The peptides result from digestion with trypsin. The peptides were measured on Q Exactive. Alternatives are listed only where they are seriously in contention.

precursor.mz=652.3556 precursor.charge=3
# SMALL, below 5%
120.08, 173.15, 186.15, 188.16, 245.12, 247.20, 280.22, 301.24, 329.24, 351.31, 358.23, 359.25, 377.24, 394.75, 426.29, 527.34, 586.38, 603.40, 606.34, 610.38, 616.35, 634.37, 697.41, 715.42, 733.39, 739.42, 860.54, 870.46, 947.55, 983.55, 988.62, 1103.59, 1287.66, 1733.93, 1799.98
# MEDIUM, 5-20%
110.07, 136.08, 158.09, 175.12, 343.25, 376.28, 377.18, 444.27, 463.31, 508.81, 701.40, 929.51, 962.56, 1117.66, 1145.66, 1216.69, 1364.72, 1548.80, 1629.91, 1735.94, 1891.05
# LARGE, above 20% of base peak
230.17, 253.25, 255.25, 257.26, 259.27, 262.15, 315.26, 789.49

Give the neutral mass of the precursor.
1954.045 Da [(m/z − 1.00728) × 3].

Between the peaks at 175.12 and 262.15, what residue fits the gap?
The gap is 87.03, which matches serine (S), residue mass 87.03.

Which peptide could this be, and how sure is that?
1) (+229.16)-IM(+15.99)TSTVDIK(+229.16)DDSR, 99%

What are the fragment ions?
158.09 [y(1)-NH3], 175.12 [y(1)], 230.17 [whole tag], 245.12 [y(2)-NH3], 262.15 [y(2)], 315.26 [a(1)], 343.25 [b(1)], 377.18 [y(3)], 426.29 [b(2)-CH4SO], 527.34 [b(3)-CH4SO], 715.42 [b(5)-CH4SO], 733.39 [y(11)²⁺], 929.51 [b(7)-CH4SO], 1364.72 [y(10)], 1548.80 [y(12)-CH4SO], 1629.91 [b(11)-CH4SO]

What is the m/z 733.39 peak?
m/z 733.39 corresponds to y(11)²⁺, i.e. the last 11 residues (TSTVDIKDDSR), charge 2+.

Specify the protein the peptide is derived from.
DNA/RNA-binding protein Alba-like domain-containing protein (KIW84_077050, A0A9D5A237, Pisum sativum), residues 78 to 90 (other genes whose proteins hold it: 1).